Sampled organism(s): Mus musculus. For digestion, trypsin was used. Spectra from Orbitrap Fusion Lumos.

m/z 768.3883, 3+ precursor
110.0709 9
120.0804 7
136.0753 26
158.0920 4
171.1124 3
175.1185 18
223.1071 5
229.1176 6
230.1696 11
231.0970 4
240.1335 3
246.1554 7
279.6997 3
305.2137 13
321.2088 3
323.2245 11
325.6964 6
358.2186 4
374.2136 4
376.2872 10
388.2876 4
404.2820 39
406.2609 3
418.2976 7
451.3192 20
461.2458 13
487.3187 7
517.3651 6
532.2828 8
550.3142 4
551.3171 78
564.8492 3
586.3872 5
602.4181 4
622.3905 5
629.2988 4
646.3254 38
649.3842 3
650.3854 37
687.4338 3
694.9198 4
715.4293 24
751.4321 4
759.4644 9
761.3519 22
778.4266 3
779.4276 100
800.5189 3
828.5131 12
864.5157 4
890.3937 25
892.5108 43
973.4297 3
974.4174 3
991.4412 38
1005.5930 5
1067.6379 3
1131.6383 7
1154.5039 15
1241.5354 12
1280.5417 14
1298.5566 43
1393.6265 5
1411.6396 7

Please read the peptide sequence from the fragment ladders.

A precursor at m/z 768.3883 with charge 3+ means a neutral mass of 2302.143 Da.

From the C-terminus, the y series, with water plus one proton (19.018) as its origin:
y1 175.1185: +156.1007 = R
y2 246.1554: +71.0369 = A
y3 374.2136: +128.0582 = Q
y4 461.2458: +87.0322 = S
y5 532.2828: +71.0370 = A
y6 646.3254: +114.0426 = N
y7 761.3519: +115.0265 = D
y8 890.3937: +129.0418 = E
y9 991.4412: +101.0475 = T
y10 1154.5039: +163.0627 = Y
y11 1241.5354: +87.0315 = S
y12 1298.5566: +57.0212 = G
y13 1411.6396: +113.0830 = L/I
Step from the final y ion to the whole peptide (MH+): 891.51 = a stretch of undetermined residues

b ladder, read from the N-terminal end, beginning with a proton (1.007):
b1 404.2820: +403.2747 = V with the terminal +304.21
b2 551.3171: +147.0351 = M(+15.99)
b3 650.3854: +99.0683 = V
b4 779.4276: +129.0422 = E
b5 892.5108: +113.0832 = L/I
b6 1005.5930: +113.0822 = L/I

The peptide comes out as (tmtpro)-VM(ox)VELLGSYTEDNASQAR, calculated mass 2302.144 Da. The mass differences alone cannot distinguish L from I.

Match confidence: very high
Marked peaks:
Imm-Y 136.0753
y1-NH3 158.0920
internal LG 171.1124
y1 175.1185
internal VE 229.1176
internal TE 231.0970
y2 246.1554
intact tag 305.2137
y3 374.2136
a1 376.2872
b1 404.2820
y4 461.2458
b2-CH4SO 487.3187
y5 532.2828
b2 551.3171
b3-CH4SO 586.3872
a3 622.3905
y6-NH3 629.2988
y6 646.3254
b3 650.3854
b4-CH4SO 715.4293
a4 751.4321
y7 761.3519
b4 779.4276
b5-CH4SO 828.5131
a5 864.5157
y8 890.3937
b5 892.5108
y9-H2O 973.4297
y9-NH3 974.4174
y9 991.4412
b6 1005.5930
b8-H2O 1131.6383
y10 1154.5039
y11 1241.5354
y12-H2O 1280.5417
y12 1298.5566
y13-H2O 1393.6265
y13 1411.6396